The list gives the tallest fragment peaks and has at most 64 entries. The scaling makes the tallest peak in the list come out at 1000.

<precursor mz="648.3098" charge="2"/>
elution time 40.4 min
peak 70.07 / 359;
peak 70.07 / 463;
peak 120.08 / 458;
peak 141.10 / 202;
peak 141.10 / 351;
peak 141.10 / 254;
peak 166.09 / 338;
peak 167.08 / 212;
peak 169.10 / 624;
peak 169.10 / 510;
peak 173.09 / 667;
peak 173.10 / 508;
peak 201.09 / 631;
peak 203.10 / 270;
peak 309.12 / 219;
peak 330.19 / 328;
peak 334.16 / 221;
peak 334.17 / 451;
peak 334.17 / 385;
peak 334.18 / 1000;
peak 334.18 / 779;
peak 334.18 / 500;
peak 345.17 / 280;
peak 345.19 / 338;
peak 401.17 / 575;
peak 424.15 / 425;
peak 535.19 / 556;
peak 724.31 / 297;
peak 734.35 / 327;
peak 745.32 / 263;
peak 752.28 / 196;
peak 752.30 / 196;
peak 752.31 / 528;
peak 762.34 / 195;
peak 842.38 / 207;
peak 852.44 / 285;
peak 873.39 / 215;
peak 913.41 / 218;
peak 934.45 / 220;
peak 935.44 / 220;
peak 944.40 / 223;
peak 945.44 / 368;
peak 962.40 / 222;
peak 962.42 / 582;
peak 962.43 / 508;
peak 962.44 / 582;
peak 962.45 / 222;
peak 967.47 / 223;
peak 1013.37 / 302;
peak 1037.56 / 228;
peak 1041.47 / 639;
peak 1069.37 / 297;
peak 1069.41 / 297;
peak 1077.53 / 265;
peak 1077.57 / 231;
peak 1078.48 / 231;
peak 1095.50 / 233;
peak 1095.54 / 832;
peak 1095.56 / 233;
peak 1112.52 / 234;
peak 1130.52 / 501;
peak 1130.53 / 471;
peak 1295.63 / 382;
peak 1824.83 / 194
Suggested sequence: AEQDNGHPLPAF (0.99)
Mods: none; Chemical formula: C57H82N16O19; Calculated monoisotopic mass: 1294.5942 Da; Mass error: +8.4 ppm; Matched intensity: 34%; Backbone bonds with an ion: 6 of 11; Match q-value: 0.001
Assigned peaks:
- 166.09: y1
- 334.18: y3
- 852.44: y8
- 967.47: y9
- 1095.54: y10
- 201.09: b2
- 752.30: b7
- 962.43: b9
- 1130.53: b11
- 1077.53: y10-H2O
- 1078.48: y10-NH3
- 1041.47: b10-H2O
- 1112.52: b11-H2O
- 173.09: a2
- 724.31: a7
- 934.45: a9
- 70.07: imm(P)
- 120.08: imm(F)
- 935.44: a9 13C

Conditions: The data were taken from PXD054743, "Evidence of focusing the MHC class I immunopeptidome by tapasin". Derived from Homo sapiens. The study asks whether the peptide-editing chaperone tapasin focuses the MHC class I peptide repertoire toward high-affinity ligands. MHC class I peptides were eluted from 721.220 cells engineered to express tapasin and one of three closely related allomorphs: HLA-B*44:02 (tapasin dependent), HLA-B*44:05 (tapasin independent) or HLA-B*44:05 W147A (tapasin dependent). The peptides of each line were fractionated into pools and analysed by mass spectrometry. Experimental condition: strain: LCL 721.220; material: B-lymphoblast cell line; genotype: HLA-B*44:05 with tapasin; extract: MHC class I immunoaffinity purified peptides, acid eluted; fraction: 6. The peptides under study were measured in the absence of a protease digestion step. The peptides were measured on TripleTOF 5600.